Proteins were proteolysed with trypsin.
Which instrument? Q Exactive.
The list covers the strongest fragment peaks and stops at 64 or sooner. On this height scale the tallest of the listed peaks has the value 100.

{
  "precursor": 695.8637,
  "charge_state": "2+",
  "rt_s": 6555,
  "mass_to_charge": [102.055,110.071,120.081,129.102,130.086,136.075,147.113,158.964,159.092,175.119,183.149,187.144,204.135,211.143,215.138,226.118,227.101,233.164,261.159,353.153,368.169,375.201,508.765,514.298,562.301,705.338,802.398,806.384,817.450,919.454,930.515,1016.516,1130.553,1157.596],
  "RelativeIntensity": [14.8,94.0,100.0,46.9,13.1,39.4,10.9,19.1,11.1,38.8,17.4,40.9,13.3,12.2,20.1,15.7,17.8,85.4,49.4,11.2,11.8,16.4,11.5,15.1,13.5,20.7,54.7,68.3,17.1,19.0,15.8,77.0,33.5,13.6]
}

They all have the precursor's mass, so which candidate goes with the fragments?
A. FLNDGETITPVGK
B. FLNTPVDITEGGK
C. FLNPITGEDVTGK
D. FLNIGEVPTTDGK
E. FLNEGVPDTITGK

Answer: C

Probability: 0.99
Peaks accounted for:
imm(F) 120.081
a2+ 233.164
y10+ 1016.516
y8+ 806.384
b2+ 261.159
y1-H2O+ 129.102
int(IT-CO) 187.144
y11+ 1130.553
y7+ 705.338
int(IT) 215.138
int(PI-CO) 183.149
b3+ 375.201
imm(E) 102.055
y2+ 204.135
y1-NH3+ 130.086
int(PI) 211.143
y10++ 508.765
y1+ 147.113